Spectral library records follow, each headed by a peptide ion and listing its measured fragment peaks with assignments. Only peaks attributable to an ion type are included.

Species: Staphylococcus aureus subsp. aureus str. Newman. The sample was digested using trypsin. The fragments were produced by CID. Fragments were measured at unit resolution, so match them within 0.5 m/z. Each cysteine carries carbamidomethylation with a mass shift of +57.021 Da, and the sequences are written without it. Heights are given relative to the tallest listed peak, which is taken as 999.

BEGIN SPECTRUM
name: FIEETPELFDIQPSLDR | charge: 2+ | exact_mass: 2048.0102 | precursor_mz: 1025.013
|MZ|height|Annotation|
|:---|:---|:---|
|490.3|74|y4|
|501.4|38|b4-H2O|
|519.3|41|b4|
|587.4|847|y5|
|588.3|196|y5 isotope|
|592.4|59|a5|
|602.3|80|b5-H2O or y10++|
|620.3|133|b5|
|698.5|130|y6-NH3|
|715.5|818|y6 or y12++|
|766.3|41|y13++|
|828.6|148|y7|
|829.5|102|y7 isotope|
|895.3|80|y15++|
|941.7|90|b8-H2O|
|943.5|339|y8|
|959.4|165|b8|
|960.5|92|b8 isotope|
|1088.6|82|b9-H2O|
|1089.7|64|b9-H2O isotope|
|1090.6|443|y9|
|1091.7|286|y9 isotope|
|1106.7|71|b9|
|1203.7|181|y10|
|1204.7|145|y10 isotope|
|1221.7|55|b10|
|1332.8|37|y11|
|1334.6|329|b11|
|1429.8|999|y12|
|1430.8|967|y12 isotope|
|1444.8|97|b12-H2O|
|1445.8|122|b12-NH3|
|1462.9|289|b12|
|1463.7|310|b12 isotope|
|1530.8|154|y13|
|1531.9|169|a13|
|1642.9|80|y14-NH3|
END SPECTRUM
Confidence in the match: near certain, 99%

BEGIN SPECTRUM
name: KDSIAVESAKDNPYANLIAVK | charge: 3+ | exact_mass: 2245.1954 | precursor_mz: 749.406
|MZ|height|Annotation|
|:---|:---|:---|
|317.3|63|y3|
|515.3|89|b5 or b10++|
|573.0|274|b11++|
|586.4|64|a6|
|614.4|169|b6|
|629.8|125|b12++|
|657.7|157|y6|
|673.7|159|y12++|
|678.7|75|b13++|
|728.5|240|y7|
|729.5|67|y7 isotope|
|817.1|258|y15++|
|830.5|75|b8|
|852.9|119|b16++|
|866.8|299|y16++|
|891.6|194|y8|
|892.8|68|y8 isotope|
|901.9|466|y17++|
|909.2|154|b17++|
|958.5|80|y18++|
|965.8|196|b18++|
|988.7|473|y9|
|989.6|216|y9 isotope|
|992.3|81|b19-H2O++|
|1001.3|197|b19++|
|1002.3|505|y19++|
|1050.9|263|b20++ or y20-H2O++|
|1059.8|999|y20++|
|1102.8|164|y10|
|1103.6|115|y10 isotope|
|1217.8|132|y11|
|1218.8|93|y11 isotope|
|1258.7|93|b12|
END SPECTRUM
Confidence in the match: near certain, 99%

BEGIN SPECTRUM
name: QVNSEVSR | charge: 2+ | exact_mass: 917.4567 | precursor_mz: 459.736
|MZ|height|Annotation|
|:---|:---|:---|
|200.2|16|a2|
|228.2|13|b2|
|262.1|84|y2|
|325.1|26|b3-NH3|
|346.2|35|y6++|
|361.3|62|y3|
|450.7|999|precursor-H2O++|
|490.3|40|y4|
|541.2|38|b5-NH3|
|577.4|41|y5|
|640.4|35|b6-NH3|
|691.4|81|y6|
END SPECTRUM
Confidence in the match: near certain, 99%